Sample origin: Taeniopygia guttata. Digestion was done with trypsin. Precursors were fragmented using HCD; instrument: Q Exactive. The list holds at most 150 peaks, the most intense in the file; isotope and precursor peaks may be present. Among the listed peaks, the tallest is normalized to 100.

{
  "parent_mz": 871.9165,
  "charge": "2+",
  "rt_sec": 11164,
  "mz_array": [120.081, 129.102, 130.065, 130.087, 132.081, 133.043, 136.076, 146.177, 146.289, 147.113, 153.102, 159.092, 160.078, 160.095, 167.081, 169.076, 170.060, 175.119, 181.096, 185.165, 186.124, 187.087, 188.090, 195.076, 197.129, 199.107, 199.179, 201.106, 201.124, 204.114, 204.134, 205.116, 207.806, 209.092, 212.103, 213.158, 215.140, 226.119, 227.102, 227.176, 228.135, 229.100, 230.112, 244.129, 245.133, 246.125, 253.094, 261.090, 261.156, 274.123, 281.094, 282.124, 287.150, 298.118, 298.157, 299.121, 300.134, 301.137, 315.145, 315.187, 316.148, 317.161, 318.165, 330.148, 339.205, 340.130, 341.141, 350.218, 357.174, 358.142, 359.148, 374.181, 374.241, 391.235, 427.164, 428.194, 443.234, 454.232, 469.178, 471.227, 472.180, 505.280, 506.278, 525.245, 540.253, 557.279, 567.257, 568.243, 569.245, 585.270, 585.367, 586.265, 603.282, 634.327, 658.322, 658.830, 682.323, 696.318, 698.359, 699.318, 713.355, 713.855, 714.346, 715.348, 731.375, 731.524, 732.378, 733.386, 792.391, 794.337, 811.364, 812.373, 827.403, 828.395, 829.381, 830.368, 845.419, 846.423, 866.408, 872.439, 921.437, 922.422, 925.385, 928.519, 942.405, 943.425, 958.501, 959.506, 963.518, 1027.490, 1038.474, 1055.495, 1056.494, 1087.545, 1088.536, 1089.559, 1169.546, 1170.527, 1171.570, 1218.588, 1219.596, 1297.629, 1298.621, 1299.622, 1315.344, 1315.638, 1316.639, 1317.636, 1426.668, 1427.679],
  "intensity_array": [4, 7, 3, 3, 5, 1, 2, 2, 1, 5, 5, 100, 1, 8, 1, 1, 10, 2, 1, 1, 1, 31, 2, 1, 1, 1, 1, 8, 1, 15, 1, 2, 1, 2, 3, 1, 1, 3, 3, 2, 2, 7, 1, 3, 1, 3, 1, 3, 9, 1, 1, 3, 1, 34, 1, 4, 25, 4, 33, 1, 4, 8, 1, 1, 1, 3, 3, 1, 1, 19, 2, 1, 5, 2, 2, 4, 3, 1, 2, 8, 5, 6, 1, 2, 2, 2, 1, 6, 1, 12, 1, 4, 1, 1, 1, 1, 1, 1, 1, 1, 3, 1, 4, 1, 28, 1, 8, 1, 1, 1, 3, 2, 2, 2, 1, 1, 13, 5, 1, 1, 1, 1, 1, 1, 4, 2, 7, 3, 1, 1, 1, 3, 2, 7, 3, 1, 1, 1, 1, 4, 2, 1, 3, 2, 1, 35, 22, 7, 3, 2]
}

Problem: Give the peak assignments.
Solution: 147.113 y1 +K, 261.156 y2 +N, 374.241 y3 +L, 505.280 y4 +M, 634.327 y5 +E, 731.375 y6 +P, 845.419 y7 +N, 958.501 y8 +I, 1087.545 y9 +E, 1218.588 y10 +M, 1315.638 y11 +P, 658.322 y11++, 300.134 b2 +(ac)-AW, 428.194 b3 +Q, 525.245 b4 +P, 129.102 y1-H2O, 130.087 y1-NH3, 244.129 y2-NH3, 714.346 y6-NH3, 827.403 y7-H2O, 828.395 y7-NH3, 1297.629 y11-H2O, 1298.621 y11-NH3, 1426.668 y12-NH3, 282.124 b2-H2O, 199.107 int(PE-CO), 201.106 int(PM-CO), 209.092 int(PE-H2O), 212.103 int(NP), 226.119 int(QP), 227.102 int(PE), 228.135 int(IN), 229.100 int(PM), 245.133 int(ML), 261.090 int(ME), 287.150 int(WQ-CO), 315.145 int(WQ), 340.130 int(PME-H2O), 358.142 int(PME), 454.232 int(EINP), 471.227 int(PMEI), 585.270 int(PMEIN), 682.323 int(PMEINP), 159.092 imm. W, 160.095 imm. W isotope, 301.137 b2 isotope, 316.148 int(WQ) isotope, 359.148 int(PME) isotope, 658.830 y11++ isotope, 715.348 y6-NH3 isotope, 732.378 y6 isotope, 733.386 y6 2nd isotope, 846.423 y7 isotope, 959.506 y8 isotope, 1219.596 y10 isotope, 1299.622 y11-NH3 isotope, 1316.639 y11 isotope, 1317.636 y11 2nd isotope, 1427.679 y12-NH3 isotope

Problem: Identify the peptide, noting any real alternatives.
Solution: (ac)-AWQPMEINPEMLNK
Confidence: 0.99

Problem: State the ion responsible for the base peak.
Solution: The peak at m/z 159.092 is imm. W: the immonium ion of tryptophan.

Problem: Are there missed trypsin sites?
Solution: No, none.

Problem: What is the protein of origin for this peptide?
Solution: Ubiquitin carboxyl-terminal hydrolase (UCHL1, H0ZEB5), residues 131 to 144; number of other genes with the same peptide: 3.